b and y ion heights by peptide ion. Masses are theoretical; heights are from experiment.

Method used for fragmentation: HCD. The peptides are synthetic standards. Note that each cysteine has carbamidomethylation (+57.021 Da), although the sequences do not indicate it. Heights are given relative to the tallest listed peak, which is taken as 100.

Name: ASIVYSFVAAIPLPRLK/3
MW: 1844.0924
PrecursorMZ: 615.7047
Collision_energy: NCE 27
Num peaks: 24
159.076 9 b2
272.160 19 b3
362.247 11 y6 2+
371.229 14 b4
418.789 1 y7 2+
489.827 2 y9 2+
513.351 10 y4
534.292 2 b5
539.361 4 y10 2+
612.895 7 y11 2+
626.435 2 y5
656.411 24 y12 2+
723.488 100 y6
737.943 94 y13 2+
787.477 70 y14 2+
836.572 10 y7
844.019 16 y15 2+
867.461 1 b8
887.535 4 y16 2+
907.609 11 y8
938.498 2 b9
978.646 13 y9
1009.535 2 b10
1077.714 3 y10

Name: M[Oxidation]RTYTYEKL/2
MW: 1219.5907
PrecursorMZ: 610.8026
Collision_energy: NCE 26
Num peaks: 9
260.197 28 y2
389.239 5 y3
481.208 3 b7 2+
545.255 8 b8 2+
568.255 3 b4
669.302 13 b5
832.366 31 b6
961.408 100 b7
1089.503 3 b8

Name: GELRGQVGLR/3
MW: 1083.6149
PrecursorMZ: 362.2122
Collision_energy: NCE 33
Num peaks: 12
175.119 76 y1
187.071 16 b2
288.203 10 y2
345.224 73 y3
393.241 17 y7 2+
399.217 4 b8 2+
444.293 25 y4
449.783 100 y8 2+
456.257 11 b4
514.304 4 y9 2+
629.373 30 y6
641.337 17 b6

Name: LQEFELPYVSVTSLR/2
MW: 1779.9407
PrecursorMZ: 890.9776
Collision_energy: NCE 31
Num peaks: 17
175.119 3 y1
242.150 20 b2
371.193 12 b3
375.235 2 y3
476.283 3 y4
518.261 2 b4
575.351 2 y5
647.304 4 b5
662.383 9 y6
760.388 1 b6
761.452 4 y7
924.515 4 y8
1021.568 100 y9
1134.652 21 y10
1263.694 14 y11
1410.763 13 y12
1539.805 17 y13

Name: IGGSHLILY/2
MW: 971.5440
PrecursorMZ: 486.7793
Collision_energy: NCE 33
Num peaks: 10
171.113 5 b2
182.081 64 y1
283.158 9 b6 2+
295.165 21 y2
339.700 3 b7 2+
452.225 44 b5
565.309 100 b6
678.393 87 b7
791.477 16 b8
859.467 7 y8